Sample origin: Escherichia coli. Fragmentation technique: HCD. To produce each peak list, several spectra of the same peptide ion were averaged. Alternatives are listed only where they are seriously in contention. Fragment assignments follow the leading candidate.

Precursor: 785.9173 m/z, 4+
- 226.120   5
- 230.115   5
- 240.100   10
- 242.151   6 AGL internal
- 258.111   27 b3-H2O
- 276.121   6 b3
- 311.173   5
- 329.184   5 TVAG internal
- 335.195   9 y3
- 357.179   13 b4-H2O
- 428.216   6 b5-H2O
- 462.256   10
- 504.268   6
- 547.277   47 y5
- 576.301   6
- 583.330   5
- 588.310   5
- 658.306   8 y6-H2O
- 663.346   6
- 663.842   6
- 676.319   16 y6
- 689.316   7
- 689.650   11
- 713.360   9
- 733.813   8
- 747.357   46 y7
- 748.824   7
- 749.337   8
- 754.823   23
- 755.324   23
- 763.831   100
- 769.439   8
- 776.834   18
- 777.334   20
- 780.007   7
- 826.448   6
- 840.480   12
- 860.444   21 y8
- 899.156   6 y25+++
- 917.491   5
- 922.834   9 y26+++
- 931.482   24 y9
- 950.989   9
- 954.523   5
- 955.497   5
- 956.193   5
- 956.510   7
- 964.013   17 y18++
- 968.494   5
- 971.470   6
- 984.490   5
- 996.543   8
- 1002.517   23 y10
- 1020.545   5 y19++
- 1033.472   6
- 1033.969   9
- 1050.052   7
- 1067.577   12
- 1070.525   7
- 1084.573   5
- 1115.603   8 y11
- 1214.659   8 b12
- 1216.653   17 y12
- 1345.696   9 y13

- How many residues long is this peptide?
  It has 30 residues.

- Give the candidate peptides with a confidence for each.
  SSTVAGLNGWKIPELNKETLAAIAEPDSTK [near certain, 99%]

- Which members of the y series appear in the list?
  y3, y5, y6, y7, y8, y9, y10, y11, y12, y13, y18, y19, y25 and y26.

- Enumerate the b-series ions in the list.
  b3 and b12.

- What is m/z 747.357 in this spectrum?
  m/z 747.357 is assigned as y7, that is, the last 7 residues (AEPDSTK), charge 1+.